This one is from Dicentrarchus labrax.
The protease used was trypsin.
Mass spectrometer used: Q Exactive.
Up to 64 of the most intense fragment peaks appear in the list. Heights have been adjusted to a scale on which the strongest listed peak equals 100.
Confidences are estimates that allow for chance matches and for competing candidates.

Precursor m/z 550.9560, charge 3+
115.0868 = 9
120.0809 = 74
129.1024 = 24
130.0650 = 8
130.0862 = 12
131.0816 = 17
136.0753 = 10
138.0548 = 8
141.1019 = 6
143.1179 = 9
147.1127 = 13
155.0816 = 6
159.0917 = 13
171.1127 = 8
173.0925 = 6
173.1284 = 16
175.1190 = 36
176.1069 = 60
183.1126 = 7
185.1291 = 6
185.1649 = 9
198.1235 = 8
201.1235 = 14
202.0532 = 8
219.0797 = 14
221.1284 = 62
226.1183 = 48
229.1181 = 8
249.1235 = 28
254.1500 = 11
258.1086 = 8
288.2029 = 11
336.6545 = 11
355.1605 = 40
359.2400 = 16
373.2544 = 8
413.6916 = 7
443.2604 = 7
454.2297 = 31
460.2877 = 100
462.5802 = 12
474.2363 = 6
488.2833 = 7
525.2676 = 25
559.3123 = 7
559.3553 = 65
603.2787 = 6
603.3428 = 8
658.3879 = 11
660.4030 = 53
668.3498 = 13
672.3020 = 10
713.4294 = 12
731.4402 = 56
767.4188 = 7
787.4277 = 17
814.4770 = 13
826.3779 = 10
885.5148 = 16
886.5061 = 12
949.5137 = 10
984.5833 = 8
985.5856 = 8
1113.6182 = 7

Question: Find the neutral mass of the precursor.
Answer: 1649.846 Da, obtained as 3 × (m/z − 1.00728).

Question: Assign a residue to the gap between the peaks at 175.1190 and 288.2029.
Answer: That is a gap of 113.0839, so it matches leucine or isoleucine (L/I) (residue mass 113.0841).

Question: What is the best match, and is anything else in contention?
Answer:
- FTPQEVAM(ox)ATVTALR (99%)

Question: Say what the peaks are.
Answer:
  175.1190 y1
  288.2029 y2
  359.2400 y3
  460.2877 y4
  559.3553 y5
  660.4030 y6
  731.4402 y7
  949.5137 y9
  249.1235 b2
  474.2363 b4
  603.2787 b5
  443.2604 y4-NH3
  713.4294 y7-H2O
  814.4770 y8-CH4SO
  885.5148 y9-CH4SO
  984.5833 y10-CH4SO
  221.1284 a2
  143.1179 int. VA-CO
  155.0816 int. AT-H2O
  171.1127 int. VA
  173.0925 int. AT
  173.1284 int. TV-CO
  183.1126 int. TV-H2O
  185.1291 int. AL
  198.1235 int. PQ-CO
  201.1235 int. TV
  219.0797 int. AM(ox)
  226.1183 int. PQ
  229.1181 int. EV
  258.1086 int. QE
  355.1605 int. PQE
  454.2297 int. PQEV
  525.2676 int. PQEVA
  672.3020 int. PQEVAM(ox)
  120.0809 F immonium
  985.5856 y10-CH4SO M+1

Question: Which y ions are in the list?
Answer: y1, y2, y3, y4, y5, y6, y7 and y9.

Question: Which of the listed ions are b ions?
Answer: b2, b4 and b5.

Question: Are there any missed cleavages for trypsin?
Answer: The peptide contains none.

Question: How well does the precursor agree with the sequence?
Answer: m/z (calc) = 550.9555; error = +0.9 ppm.